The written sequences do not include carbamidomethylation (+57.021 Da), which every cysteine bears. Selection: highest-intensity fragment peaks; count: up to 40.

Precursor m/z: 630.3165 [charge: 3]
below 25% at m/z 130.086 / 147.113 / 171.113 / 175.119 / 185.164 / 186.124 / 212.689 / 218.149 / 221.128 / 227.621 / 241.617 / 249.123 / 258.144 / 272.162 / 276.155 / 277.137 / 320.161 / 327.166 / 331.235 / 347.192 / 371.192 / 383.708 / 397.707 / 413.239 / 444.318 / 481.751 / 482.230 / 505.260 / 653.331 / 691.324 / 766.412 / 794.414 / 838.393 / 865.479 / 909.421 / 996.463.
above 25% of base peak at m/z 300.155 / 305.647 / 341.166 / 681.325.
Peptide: RMGHAGAIVSAFGESAAEK 0.99
Molecular formula: C80H129N25O26S
Calculated mass: 1887.9261 Da
Precursor mass error: +0.8 ppm
Matched intensity: 69%
Backbone bonds with an ion: 13 of 18
Order taken from the database: R1-H4, G13-E14, S15-A16
Interpreted peaks: y1 (147.113) | y2 (276.155) | y3 (347.192) | y5 (505.260) | y7 (691.324) | y8 (838.393) | y9 (909.421) | y10 (996.463) | b4 (482.230) | b4(2+) (241.617) | b5(2+) (277.137) | b6(2+) (305.647) | b7 (681.325) | b7(2+) (341.166) | b8 (794.414) | b8(2+) (397.707) | y1-17 (130.086) | y2-18 (258.144) | b10-18(2+) (481.751) | a7 (653.331) | a8 (766.412)

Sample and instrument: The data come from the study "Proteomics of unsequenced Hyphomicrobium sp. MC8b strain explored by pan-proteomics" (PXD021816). The sample analysed here came from Hyphomicrobium sp. MC8b. Experimental condition: strain: MC8b; material: cells; medium: mineral minimal medium; time: exponential phase; genome: PRJEB40967. enzyme=trypsin. Source instrument: Q Exactive HF.